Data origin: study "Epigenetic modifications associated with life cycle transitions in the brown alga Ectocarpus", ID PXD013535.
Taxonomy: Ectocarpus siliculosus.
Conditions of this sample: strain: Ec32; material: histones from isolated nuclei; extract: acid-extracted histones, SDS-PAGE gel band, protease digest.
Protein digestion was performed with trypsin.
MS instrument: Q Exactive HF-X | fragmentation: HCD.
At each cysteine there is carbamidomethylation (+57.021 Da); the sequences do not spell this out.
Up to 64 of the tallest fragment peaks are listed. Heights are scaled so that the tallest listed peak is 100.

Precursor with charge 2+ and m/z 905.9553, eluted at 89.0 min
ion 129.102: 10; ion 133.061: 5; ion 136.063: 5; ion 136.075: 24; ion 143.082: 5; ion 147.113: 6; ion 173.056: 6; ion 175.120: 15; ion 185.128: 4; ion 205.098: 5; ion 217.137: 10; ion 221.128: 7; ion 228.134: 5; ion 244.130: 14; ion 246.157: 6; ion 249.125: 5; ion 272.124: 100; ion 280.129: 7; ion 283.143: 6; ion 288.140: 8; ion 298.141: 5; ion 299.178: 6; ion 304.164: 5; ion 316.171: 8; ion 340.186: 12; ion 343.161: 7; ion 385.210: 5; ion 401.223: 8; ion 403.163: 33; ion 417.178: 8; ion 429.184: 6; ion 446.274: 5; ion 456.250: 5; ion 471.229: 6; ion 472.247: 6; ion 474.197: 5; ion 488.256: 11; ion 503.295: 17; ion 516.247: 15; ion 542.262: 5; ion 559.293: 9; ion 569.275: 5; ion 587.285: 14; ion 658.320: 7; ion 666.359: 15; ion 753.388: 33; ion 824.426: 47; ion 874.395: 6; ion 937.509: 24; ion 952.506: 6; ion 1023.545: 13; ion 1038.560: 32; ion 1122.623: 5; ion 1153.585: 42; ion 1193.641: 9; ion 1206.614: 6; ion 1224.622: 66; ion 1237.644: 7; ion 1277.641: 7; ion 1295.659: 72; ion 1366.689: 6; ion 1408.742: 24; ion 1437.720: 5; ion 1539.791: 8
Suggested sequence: DGVMLAADTLASYGSLAR (0.99)
Mods: none | Elemental formula: C77H127N21O27S | Matched intensity: 78% | Backbone bonds with an ion: 15 of 17 | Protein match: Proteasome subunit beta (Psb4, D8LRR1) | Position in protein: 44-61 | Taxon: Ectocarpus siliculosus | Precursor neutral mass: 1809.896 Da | Residues whose order the peaks leave open: D1-G2, S15-L16
Peak labels: b3 (272.124); y13 (1295.659); y12 (1224.622); y8 (824.426); y11 (1153.585); y7 (753.388); b4 (403.163); y10 (1038.560); y14 (1408.742); Y immonium (136.075); y9 (937.509); y5 (503.295); y1 (175.120); y6 (666.359); b5 (516.247); a3 (244.130); b6 (587.285); a5 (488.256); a6 (559.293); internal MLA (316.171); internal GVM (288.140); y15 (1539.791); internal GVML (401.223); y13-H2O (1277.641); b7 (658.320); y2 (246.157); y12-H2O (1206.614); b2 (173.056); b9 (874.395); y4 (446.274); b6-H2O (569.275); internal AA (143.082); internal LA (185.128)